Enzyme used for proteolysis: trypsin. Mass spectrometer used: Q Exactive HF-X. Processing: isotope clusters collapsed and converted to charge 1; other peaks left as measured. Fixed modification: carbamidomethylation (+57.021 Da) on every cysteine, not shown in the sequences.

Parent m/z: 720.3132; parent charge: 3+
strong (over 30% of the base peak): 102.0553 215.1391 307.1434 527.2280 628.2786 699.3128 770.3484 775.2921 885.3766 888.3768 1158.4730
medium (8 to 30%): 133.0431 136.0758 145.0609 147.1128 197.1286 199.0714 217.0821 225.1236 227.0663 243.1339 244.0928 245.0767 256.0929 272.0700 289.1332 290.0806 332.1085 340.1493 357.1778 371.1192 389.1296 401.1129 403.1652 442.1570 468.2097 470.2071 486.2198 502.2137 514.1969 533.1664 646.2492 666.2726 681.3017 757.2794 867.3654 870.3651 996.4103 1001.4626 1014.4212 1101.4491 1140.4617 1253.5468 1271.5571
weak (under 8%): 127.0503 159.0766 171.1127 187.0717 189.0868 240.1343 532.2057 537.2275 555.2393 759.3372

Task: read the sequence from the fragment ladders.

Given a precursor m/z of 720.3132 and a charge of 3+, the neutral mass equals 2157.918 Da.

Starting from water plus a proton (19.018), the y series reads from the C-terminus:
y1 147.1128: +128.0950 = K
y2 307.1434: +160.0306 = C(+57.02)
y3 470.2071: +163.0637 = Y
y4 527.2280: +57.0209 = G
y5 628.2786: +101.0506 = T
y6 699.3128: +71.0342 = A
y7 770.3484: +71.0356 = A
y8 885.3766: +115.0282 = D
y9 1014.4212: +129.0446 = E
y10 1101.4491: +87.0279 = S
y11 1158.4730: +57.0239 = G
y12 1271.5571: +113.0841 = L/I
Between the last y ion and the whole peptide (MH+): 887.37 = an open gap

The b ladder begins at 1.007 (a proton) and is read from the N-terminus:
b2 243.1339: +242.1266 = possibly E + L/I, or K + N (order not shown)
b4 486.2198: +243.0859 = possibly D + Q, or E + N, or G + W (order not shown)
b5 646.2492: +160.0294 = C(+57.02)
b6 775.2921: +129.0429 = E
b7 888.3768: +113.0847 = L/I
b8 1001.4626: +113.0858 = L/I

Together the steps give [gap 242.1266][gap 243.0859]CELLGSEDAATGYCK, with each open stretch written as its mass. Mass does not tell L from I, so L stands for either.

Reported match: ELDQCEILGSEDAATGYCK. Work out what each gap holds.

The gap of 242.1266 is EL, calculated 242.127.
The gap of 243.0859 is DQ, calculated 243.086.
Total: 2157.919 Da calculated, 2157.918 Da from the precursor.

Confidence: 0.99
Peak identities: 628.28 is y5; 699.31 is y6; 885.38 is y8; 527.23 is y4; 307.14 is y2; 1158.47 is y11; 775.29 is b6; 770.35 is y7; 888.38 is b7; 102.06 is a1; 215.14 is a2; 646.25 is b5; 290.08 is internal CE; 1014.42 is y9; 468.21 is b4-H2O; 470.21 is y3; 1140.46 is y11-H2O; 403.17 is internal CEI; 757.28 is b6-H2O; 1101.45 is y10; 340.15 is b3-H2O; 389.13 is internal GSED; 870.37 is b7-H2O; 533.17 is internal DQCE; 244.09 is internal DQ; 133.04 is imm(C(cam)); 199.07 is internal SE-H2O; 332.11 is internal SED; 147.11 is y1; 357.18 is internal LDQ; 1271.56 is y12; 225.12 is b2-H2O; 136.08 is imm(Y); 217.08 is internal SE; 243.13 is b2; 145.06 is internal GS; 245.08 is internal ED; 681.30 is y6-H2O; 867.37 is y8-H2O; 1253.55 is y12-H2O; 996.41 is y9-H2O; 289.13 is y2-H2O; 272.07 is internal CE-H2O; 1001.46 is b8; 227.07 is internal ED-H2O; 486.22 is b4; 171.11 is internal LG; 159.08 is internal TG; 187.07 is internal DA; 127.05 is internal GS-H2O; 189.09 is internal SE-CO